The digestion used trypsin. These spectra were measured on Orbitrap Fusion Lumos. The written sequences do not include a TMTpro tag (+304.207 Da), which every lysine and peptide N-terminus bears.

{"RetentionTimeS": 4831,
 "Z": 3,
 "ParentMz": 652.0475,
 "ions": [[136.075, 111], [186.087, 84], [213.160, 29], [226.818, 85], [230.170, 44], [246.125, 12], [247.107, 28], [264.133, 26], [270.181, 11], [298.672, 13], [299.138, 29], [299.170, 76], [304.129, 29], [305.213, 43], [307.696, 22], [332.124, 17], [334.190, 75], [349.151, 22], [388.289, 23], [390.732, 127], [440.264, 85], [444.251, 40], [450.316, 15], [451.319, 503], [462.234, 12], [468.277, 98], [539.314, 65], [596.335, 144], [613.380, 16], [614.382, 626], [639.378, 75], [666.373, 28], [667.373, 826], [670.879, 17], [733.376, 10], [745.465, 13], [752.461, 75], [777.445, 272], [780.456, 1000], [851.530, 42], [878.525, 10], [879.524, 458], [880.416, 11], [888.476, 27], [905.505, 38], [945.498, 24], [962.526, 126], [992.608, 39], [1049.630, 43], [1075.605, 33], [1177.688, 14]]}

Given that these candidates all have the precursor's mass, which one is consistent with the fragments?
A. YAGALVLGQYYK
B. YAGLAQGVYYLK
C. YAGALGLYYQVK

YAGALVLGQYYK, candidate A.

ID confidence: secure, 99%
Ions assigned: 451.319 y1, 614.382 y2, 307.696 y2++, 777.445 y3, 905.505 y4, 962.526 y5, 1075.605 y6, 468.277 b1, 539.314 b2, 596.335 b3, 667.373 b4, 780.456 b5, 879.524 b6, 992.608 b7, 1049.630 b8, 1177.688 b9, 888.476 y4-NH3, 945.498 y5-NH3, 639.378 a4, 752.461 a5, 851.530 a6, 186.087 internal GQ, 213.160 internal LV, 270.181 internal VLG, 299.170 internal LGQ, 349.151 internal GQY, 462.234 internal LGQY, 136.075 Y immonium, 305.213 tag ion